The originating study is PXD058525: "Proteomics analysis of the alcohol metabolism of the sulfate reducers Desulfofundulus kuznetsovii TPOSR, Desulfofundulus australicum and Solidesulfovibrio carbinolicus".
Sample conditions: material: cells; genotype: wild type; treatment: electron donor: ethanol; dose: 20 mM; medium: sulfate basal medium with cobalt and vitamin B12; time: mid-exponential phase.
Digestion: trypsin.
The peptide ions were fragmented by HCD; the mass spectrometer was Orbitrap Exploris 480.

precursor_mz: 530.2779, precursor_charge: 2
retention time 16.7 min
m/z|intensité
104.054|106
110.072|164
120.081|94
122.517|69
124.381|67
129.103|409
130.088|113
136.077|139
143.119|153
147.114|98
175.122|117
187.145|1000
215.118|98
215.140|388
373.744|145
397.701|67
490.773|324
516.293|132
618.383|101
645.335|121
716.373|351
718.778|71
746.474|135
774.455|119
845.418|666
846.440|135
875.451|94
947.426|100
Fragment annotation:
175.122  y1 +R
516.293  y4 +LNN
645.335  y5 +E
716.373  y6 +A
845.418  y7 +E
215.140  b2 +TL
187.145  a2
Best match: TLEAELNNR, probability 99%
Mods: none
Theoretical neutral mass: 1058.5356 Da
Cleavages seen: 5 of 8
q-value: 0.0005